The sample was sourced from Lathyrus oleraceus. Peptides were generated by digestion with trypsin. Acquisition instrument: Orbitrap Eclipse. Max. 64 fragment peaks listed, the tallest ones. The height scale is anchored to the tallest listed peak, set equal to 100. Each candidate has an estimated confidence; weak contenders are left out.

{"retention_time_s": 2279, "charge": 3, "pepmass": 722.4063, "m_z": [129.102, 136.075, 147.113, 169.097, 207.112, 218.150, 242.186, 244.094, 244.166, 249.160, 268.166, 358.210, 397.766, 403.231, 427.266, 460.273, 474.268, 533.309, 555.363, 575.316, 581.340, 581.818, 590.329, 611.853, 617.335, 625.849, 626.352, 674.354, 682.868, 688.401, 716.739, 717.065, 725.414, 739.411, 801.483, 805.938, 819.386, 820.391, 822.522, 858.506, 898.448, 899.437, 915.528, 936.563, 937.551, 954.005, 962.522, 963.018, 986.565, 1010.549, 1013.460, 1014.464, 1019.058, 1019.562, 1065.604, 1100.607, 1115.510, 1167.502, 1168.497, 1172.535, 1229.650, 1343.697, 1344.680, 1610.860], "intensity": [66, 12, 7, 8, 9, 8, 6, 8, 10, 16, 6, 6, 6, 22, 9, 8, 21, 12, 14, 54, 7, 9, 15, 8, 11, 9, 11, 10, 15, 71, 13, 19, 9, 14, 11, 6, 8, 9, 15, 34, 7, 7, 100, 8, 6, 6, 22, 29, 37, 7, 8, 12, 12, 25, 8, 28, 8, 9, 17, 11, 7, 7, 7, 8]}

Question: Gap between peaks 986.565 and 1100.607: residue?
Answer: The observed gap, 114.042, agrees with the residue mass of asparagine (N), 114.043.

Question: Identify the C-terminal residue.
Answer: That is lysine (K).

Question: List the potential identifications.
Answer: KLGGAKPAVNENAGGIITAGQAK (confidence 99%)

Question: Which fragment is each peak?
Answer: y1-H2O 129.102; y1 147.113; internal-PA 169.097; y2 218.150; b2 242.186; internal-NE 244.094; internal-PAV 268.166; y4 403.231; b5 427.266; b10-NH3 2+ 460.273; y5 474.268; b11 2+ 533.309; b6 555.363; y6 575.316; b12-NH3 2+ 581.818; b12 2+ 590.329; b13-NH3 2+ 617.335; b13 2+ 625.849; b13 2+ isotope 626.352; b15-NH3 2+ 674.354; b15 2+ 682.868; y7 688.401; precursor-NH3 3+ 716.739; b16 2+ 739.411; y8 801.483; y17 2+ 805.938; b9 822.522; y9 858.506; y10 915.528; b10 936.563; y21-NH3 2+ 954.005; y21 2+ 962.522; y21 2+ isotope 963.018; y11 986.565; y22-NH3 2+ 1010.549; y22 2+ 1019.058; y22 2+ isotope 1019.562; b11 1065.604; y12 1100.607; y13 1229.650; y14 1343.697; y17 1610.860

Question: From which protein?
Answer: Inner membrane protein PPF-1, chloroplastic (PPF-1, Q9FY06, Pisum sativum), residues 332 to 354; it is shared, with other genes numbering 1.

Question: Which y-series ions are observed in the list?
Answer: y1, y2, y4, y5, y6, y7, y8, y9, y10, y11, y12, y13, y14, y17, y21 and y22.

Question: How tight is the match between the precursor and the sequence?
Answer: Calculation gives m/z 722.4061, hence an error of +0.3 ppm.